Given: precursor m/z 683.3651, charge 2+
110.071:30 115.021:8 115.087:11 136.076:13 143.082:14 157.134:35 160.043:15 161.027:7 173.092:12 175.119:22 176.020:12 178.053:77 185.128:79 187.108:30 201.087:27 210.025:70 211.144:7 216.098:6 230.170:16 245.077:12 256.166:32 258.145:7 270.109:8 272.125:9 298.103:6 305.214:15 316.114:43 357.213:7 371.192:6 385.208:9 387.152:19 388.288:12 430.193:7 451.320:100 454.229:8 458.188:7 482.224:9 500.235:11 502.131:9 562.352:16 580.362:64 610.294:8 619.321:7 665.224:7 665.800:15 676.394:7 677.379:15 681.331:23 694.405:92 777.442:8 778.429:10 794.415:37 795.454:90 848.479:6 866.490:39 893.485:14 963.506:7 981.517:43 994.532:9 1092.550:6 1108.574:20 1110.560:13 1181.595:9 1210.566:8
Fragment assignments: y1 451.320, y2 580.362, y3 694.405, y4 795.454, y5 866.490, y6 981.517, y7 1110.560, y8 1181.595, b2 185.128, b3 256.166, b4 385.208, b5 500.235, y2-18 562.352, y3-18 676.394, y3-17 677.379, y4-18 777.442, y4-17 778.429, y5-18 848.479, y6-18 963.506, y7-18 1092.550, b5-18 482.224, a2 157.134, a4 357.213, int(AA-28) 115.087, int(AA) 143.082, int(AT) 173.092, int(AE) 201.087, int(TN) 216.098, int(ED) 245.077, int(AAE) 272.125, int(AED-18) 298.103, int(AED) 316.114, int(AAED) 387.152, whole tag 305.214
Sequence: LAAEDATNEK[+304.2071]
Confidence: high, 99%
Other candidates: none found
Modifications: a TMTpro tag on K10
Molecular formula: C51[13C]7H97N13[15N]2O22
Mass error: +3.5 ppm
Matched intensity: 63%
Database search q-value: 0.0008
From protein: Neurofilament light polypeptide (Nefl, P08551)

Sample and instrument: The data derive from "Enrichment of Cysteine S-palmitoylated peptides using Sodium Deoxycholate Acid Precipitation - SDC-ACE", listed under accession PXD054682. Organisms in this study: Acyrthosiphon pisum and Mus musculus. Sample details: material: tissue membrane protein fraction (pooled TMT mix of six tissues); tmt channels: kidney, heart, brain, liver, brown adipose tissue, white adipose tissue (2 replicates each), tissue mixture; extract: SDC-ACE enriched de-palmitoylated peptides; method: TMTpro labelling, high pH RP fractionation, Orbitrap Exploris 480, HCD; fraction: high pH fraction 04. Digest: trypsin. Method used for fragmentation: HCD.